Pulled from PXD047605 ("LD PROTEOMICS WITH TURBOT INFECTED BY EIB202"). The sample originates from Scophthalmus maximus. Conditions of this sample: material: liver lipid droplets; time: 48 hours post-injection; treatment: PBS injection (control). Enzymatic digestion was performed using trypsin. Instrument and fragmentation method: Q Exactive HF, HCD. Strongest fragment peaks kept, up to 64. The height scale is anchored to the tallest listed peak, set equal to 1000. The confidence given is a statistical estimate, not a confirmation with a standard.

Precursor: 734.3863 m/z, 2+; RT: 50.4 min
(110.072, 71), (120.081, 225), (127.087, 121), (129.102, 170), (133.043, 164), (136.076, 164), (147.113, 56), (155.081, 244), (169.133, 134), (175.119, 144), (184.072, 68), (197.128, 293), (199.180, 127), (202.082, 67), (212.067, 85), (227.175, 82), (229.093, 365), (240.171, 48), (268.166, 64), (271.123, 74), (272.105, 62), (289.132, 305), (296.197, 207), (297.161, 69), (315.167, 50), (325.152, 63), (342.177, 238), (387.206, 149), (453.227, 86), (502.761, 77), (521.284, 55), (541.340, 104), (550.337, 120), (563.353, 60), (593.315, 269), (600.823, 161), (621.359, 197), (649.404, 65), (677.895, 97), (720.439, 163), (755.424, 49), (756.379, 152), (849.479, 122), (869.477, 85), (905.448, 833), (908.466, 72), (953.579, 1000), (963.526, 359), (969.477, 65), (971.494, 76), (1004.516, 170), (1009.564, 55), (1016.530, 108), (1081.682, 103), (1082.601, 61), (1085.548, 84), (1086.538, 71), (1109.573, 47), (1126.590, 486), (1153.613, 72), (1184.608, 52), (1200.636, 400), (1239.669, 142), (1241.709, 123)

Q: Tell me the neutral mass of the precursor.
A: The m/z less the proton mass (1.00728), all multiplied by 2, is 1466.758 Da.

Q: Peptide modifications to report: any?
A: Negative.

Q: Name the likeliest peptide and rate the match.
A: NNLYNEAVYLVR [near certain]

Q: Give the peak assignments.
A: 175.12 [y1 +R], 550.34 [y4 +YLV], 649.40 [y5 +V], 720.44 [y6 +A], 849.48 [y7 +E], 963.53 [y8 +N], 1126.59 [y9 +Y], 1239.67 [y10 +L], 229.09 [b2 +NN], 342.18 [b3 +L], 1109.57 [y9-NH3], 212.07 [b2-NH3], 325.15 [b3-NH3], 136.08 [imm(Y)]

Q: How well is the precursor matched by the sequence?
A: The calculated m/z is 734.3832, so the error is +4.3 ppm.

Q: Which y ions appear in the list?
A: y1, y4, y5, y6, y7, y8, y9 and y10.

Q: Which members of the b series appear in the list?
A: b2 and b3.

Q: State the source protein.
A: MIF4G domain-containing protein (LOC118319039, A0A8D3E0F4), residues 191 to 202; it is shared, with other genes numbering 2.